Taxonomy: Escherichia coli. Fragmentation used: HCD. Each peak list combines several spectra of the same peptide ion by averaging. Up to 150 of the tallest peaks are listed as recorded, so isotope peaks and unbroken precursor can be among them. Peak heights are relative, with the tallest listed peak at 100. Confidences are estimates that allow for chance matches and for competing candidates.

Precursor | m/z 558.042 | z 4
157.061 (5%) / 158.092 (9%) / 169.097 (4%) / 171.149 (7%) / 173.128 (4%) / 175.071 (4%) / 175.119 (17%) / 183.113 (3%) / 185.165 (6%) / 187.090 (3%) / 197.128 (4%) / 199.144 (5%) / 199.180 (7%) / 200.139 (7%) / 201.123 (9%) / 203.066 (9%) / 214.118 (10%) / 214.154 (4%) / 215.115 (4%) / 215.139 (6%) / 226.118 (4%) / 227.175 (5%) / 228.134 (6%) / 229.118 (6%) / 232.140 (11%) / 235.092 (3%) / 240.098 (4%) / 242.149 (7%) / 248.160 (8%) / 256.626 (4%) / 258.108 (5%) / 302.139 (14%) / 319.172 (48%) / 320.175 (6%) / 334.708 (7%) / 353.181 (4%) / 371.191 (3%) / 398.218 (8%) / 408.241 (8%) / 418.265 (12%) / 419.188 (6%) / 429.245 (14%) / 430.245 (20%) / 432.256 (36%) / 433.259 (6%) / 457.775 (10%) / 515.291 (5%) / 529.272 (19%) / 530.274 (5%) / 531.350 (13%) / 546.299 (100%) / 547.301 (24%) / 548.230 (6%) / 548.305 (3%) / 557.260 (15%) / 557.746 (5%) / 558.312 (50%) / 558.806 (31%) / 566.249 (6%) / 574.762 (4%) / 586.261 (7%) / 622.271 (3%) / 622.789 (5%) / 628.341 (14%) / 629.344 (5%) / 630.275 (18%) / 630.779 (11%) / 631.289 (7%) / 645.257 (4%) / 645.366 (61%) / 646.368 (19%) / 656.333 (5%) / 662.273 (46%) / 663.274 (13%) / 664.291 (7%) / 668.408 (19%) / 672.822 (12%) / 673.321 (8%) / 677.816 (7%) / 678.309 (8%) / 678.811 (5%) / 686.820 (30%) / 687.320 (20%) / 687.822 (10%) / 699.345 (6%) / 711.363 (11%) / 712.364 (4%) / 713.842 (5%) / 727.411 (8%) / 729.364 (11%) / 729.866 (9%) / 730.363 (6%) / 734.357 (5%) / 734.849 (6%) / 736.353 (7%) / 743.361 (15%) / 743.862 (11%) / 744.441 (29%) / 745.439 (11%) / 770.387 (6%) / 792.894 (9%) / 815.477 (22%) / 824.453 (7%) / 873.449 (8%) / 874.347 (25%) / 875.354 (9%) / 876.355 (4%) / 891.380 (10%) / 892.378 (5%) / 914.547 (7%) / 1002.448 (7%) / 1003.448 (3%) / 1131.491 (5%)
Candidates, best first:
1. MMRENPDKEQLLVVNLSGR	confident, 99%
Theoretical neutral mass: 2228.1406 Da; Backbone bonds with an ion: 15 of 18
Assignments:
m/z 158.09: y1-NH3
m/z 171.15: internal VV-CO
m/z 173.13: internal LS-CO
m/z 175.12: y1
m/z 183.11: internal LS-H2O
m/z 199.14: internal VV
m/z 199.18: internal LL-CO
m/z 200.14: internal NL-CO
m/z 201.12: internal LS
m/z 214.12: internal VN
m/z 214.15: internal QL-CO
m/z 215.12: y2-NH3
m/z 227.18: internal LL
m/z 228.13: internal NL
m/z 232.14: y2
m/z 235.09: a2
m/z 240.10: internal EQ-H2O
m/z 242.15: internal QL
m/z 258.11: internal EQ
m/z 319.17: y3
m/z 320.18: y3 isotope
m/z 353.18: internal EQL-H2O
m/z 371.19: internal EQL
m/z 419.19: b3
m/z 432.26: y4
m/z 433.26: y4 isotope
m/z 529.27: y5-NH3
m/z 530.27: y5-NH3 isotope
m/z 546.30: y5
m/z 547.30: y5 isotope
m/z 548.23: b4
m/z 548.31: y5 2nd isotope
m/z 566.25: b9 2+
m/z 628.34: y6-NH3
m/z 629.34: y6-NH3 isotope
m/z 630.28: b10 2+
m/z 630.78: b10 2+ isotope
m/z 631.29: b10 2+ 2nd isotope
m/z 645.37: y6
m/z 646.37: y6 isotope
m/z 662.27: b5
m/z 663.27: b5 isotope
m/z 677.82: b11-H2O 2+
m/z 678.31: b11-NH3 2+
m/z 678.81: b11-NH3 2+ isotope
m/z 686.82: b11 2+
m/z 687.32: b11 2+ isotope
m/z 687.82: b11 2+ 2nd isotope
m/z 711.36: internal PDKEQL
m/z 712.36: internal PDKEQL isotope
m/z 727.41: y7-NH3
m/z 734.36: b12-H2O 2+
m/z 734.85: b12-NH3 2+
m/z 743.36: b12 2+
m/z 743.86: b12 2+ isotope
m/z 744.44: y7
m/z 745.44: y7 isotope
m/z 792.89: b13 2+
m/z 874.35: b7
m/z 875.35: b7 isotope
m/z 876.36: b7 2nd isotope
m/z 1002.45: b8
m/z 1003.45: b8 isotope
m/z 1131.49: b9